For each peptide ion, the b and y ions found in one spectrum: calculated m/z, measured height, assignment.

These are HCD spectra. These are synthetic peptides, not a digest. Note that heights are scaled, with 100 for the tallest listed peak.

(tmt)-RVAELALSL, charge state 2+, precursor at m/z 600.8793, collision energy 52
[132.102]=26 y(1)
[219.134]=20 y(2)
[343.213]=100 b(4) 2+
[386.271]=25 b(1)
[399.755]=19 b(5) 2+
[435.274]=6 b(6) 2+
[485.340]=3 b(2)
[556.377]=9 b(3)
[685.419]=52 b(4)
[798.503]=16 b(5)
[869.541]=4 b(6)

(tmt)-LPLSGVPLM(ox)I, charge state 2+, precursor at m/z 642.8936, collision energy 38
[132.102]=2 y(1)
[279.137]=69 y(2)
[343.254]=78 b(1)
[392.221]=10 y(3)
[440.307]=5 b(2)
[489.274]=35 y(4)
[553.391]=10 b(3)
[640.423]=17 b(4)
[697.445]=100 b(5)
[796.513]=86 b(6)
[893.566]=3 b(7)
[1006.650]=7 b(8)

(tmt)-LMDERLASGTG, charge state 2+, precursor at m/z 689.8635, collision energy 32
[177.087]=8 y(2)
[234.108]=3 y(3)
[321.140]=2 y(4)
[343.254]=23 b(1)
[392.178]=2 y(5)
[437.736]=13 b(5) 2+
[474.295]=10 b(2)
[494.278]=4 b(6) 2+
[505.262]=1 y(6)
[529.797]=6 b(7) 2+
[573.313]=5 b(8) 2+
[589.322]=100 b(3)
[601.824]=5 b(9) 2+
[652.348]=7 b(10) 2+
[661.363]=17 y(7)
[718.364]=8 b(4)
[790.405]=82 y(8)
[905.432]=4 y(9)
[1036.473]=10 y(10)

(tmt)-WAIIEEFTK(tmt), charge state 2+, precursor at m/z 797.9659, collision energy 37
[376.276]=43 y(1)
[416.250]=66 b(1)
[477.323]=35 y(2)
[487.287]=100 b(2)
[600.371]=87 b(3)
[624.392]=38 y(3)
[713.455]=36 b(4)
[753.434]=32 y(4)
[842.497]=32 b(5)
[882.477]=48 y(5)
[971.540]=37 b(6)
[995.561]=54 y(6)
[1108.645]=29 y(7)
[1118.608]=15 b(7)
[1179.682]=42 y(8)
[1219.656]=8 b(8)

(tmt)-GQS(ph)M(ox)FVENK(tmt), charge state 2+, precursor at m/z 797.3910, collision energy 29
[287.192]=47 b(1)
[376.276]=81 y(1)
[415.250]=70 b(2)
[490.319]=100 y(2)
[582.249]=11 b(3)
[619.361]=87 y(3)
[718.430]=49 y(4)
[865.498]=42 y(5)
[876.352]=8 b(5)
[975.421]=15 b(6)
[1012.534]=28 y(6)
[1104.463]=11 b(7)
[1179.532]=7 y(7)

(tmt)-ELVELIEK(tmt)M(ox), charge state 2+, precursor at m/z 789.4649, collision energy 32
[359.213]=75 b(1)
[472.297]=69 b(2)
[523.311]=25 y(2)
[571.365]=69 b(3)
[652.354]=25 y(3)
[700.408]=81 b(4)
[706.942]=100 b(8) 2+
[765.438]=25 y(4)
[813.492]=75 b(5)
[878.522]=19 y(5)
[926.576]=56 b(6)
[1007.564]=31 y(6)
[1055.619]=50 b(7)
[1106.633]=19 y(7)
[1219.717]=19 y(8)

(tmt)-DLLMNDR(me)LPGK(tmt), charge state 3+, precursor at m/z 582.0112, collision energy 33
[265.679]=35 y(3) 2+
[322.221]=6 y(4) 2+
[345.197]=20 b(1)
[376.276]=6 y(1)
[407.279]=92 y(5) 2+
[433.297]=8 y(2)
[458.281]=10 b(2)
[464.793]=3 y(6) 2+
[521.814]=4 y(7) 2+
[530.350]=100 y(3)
[551.300]=29 b(7) 2+
[571.365]=20 b(3)
[587.334]=8 y(8) 2+
[607.842]=12 b(8) 2+
[643.434]=27 y(4)
[643.876]=12 y(9) 2+
[684.879]=4 b(10) 2+
[700.418]=30 y(10) 2+
[702.406]=11 b(4)
[816.449]=5 b(5)
[931.476]=31 b(6)

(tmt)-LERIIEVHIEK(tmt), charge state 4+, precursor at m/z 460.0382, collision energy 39
[309.705]=1 y(3) 2+
[314.703]=8 b(3) 2+
[343.254]=3 b(1)
[371.245]=2 b(4) 2+
[376.276]=33 y(1)
[378.234]=10 y(4) 2+
[407.250]=4 b(8) 3+
[427.787]=7 b(5) 2+
[472.297]=4 b(2)
[487.959]=1 b(10) 3+
[492.308]=100 b(6) 2+
[505.318]=74 y(2)
[541.842]=47 b(7) 2+
[548.832]=1 y(7) 2+
[610.372]=26 b(8) 2+
[618.402]=25 y(3)
[628.398]=2 b(3)
[755.461]=1 y(4)
[983.609]=7 b(6)
[1082.677]=5 b(7)

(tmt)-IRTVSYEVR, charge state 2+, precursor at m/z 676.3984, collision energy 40
[175.119]=86 y(1)
[274.187]=100 y(2)
[343.254]=10 b(1)
[393.755]=5 b(5) 2+
[403.230]=2 y(3)
[475.287]=4 b(6) 2+
[499.355]=6 b(2)
[505.275]=1 y(8) 2+
[539.808]=28 b(7) 2+
[566.293]=2 y(4)
[589.343]=7 b(8) 2+
[600.403]=2 b(3)
[752.394]=6 y(6)
[786.503]=3 b(5)
[853.441]=13 y(7)
[949.567]=8 b(6)
[1009.543]=2 y(8)
[1078.609]=43 b(7)

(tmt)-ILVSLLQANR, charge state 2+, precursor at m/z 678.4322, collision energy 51
[175.119]=58 y(1)
[289.162]=8 y(2)
[343.254]=100 b(1)
[360.199]=10 y(3)
[456.338]=80 b(2)
[488.258]=6 y(4)
[555.407]=52 b(3)
[601.342]=5 y(5)
[642.439]=70 b(4)
[714.426]=2 y(6)
[755.523]=12 b(5)
[801.458]=5 y(7)
[868.607]=2 b(6)
[900.526]=3 y(8)
[1013.610]=3 y(9)